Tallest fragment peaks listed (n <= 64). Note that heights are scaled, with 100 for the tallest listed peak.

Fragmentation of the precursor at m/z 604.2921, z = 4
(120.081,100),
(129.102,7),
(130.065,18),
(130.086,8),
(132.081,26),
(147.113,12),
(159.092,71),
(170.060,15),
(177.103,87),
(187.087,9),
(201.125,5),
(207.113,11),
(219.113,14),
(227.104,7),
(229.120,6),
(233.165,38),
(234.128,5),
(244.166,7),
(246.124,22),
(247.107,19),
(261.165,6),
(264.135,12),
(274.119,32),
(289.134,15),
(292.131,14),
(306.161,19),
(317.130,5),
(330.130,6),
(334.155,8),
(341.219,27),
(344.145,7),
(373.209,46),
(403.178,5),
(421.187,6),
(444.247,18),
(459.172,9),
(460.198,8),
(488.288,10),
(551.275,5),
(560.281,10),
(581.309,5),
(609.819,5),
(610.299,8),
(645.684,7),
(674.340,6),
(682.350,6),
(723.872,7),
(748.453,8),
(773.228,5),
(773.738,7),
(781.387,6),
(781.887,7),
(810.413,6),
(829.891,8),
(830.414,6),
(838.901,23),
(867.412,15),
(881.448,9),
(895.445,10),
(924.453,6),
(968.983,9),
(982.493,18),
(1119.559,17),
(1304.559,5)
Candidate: (+57.02)-FSWFIDDVEVHTAQTHAPEK
Estimated confidence: 60%
Matched peaks:
- 147.113: y1
- 373.209: y3
- 444.247: y4
- 581.309: y5
- 682.350: y6
- 810.413: y7
- 881.448: y8
- 982.493: y9
- 1119.559: y10
- 560.281: y10^2
- 609.819: y11^2
- 674.340: y12^2
- 723.872: y13^2
- 781.387: y14^2
- 838.901: y15^2
- 895.445: y16^2
- 968.983: y17^2
- 292.131: b2
- 129.102: y1-18
- 130.086: y1-17
- 551.275: y10-18^2
- 829.891: y15-18^2
- 274.119: b2-18
- 460.198: b3-18
- 177.103: a1
- 264.135: a2
- 201.125: internal ID-28
- 227.104: internal PE
- 229.120: internal ID
- 306.161: internal WF-28
- 330.130: internal DDV
- 334.155: internal WF
- 344.145: internal IDD
- 403.178: internal SWF-18
- 421.187: internal SWF
- 459.172: internal DDVE
- 120.081: imm(F)
- 159.092: imm(W)
- 781.887: y14^2 13C

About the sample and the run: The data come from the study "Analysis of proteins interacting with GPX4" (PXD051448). organism=Homo sapiens. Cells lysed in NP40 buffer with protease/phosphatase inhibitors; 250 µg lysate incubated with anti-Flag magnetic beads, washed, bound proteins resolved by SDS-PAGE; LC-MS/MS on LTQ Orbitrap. Protease used: trypsin. Fragmentation by HCD; spectra measured on LTQ Orbitrap.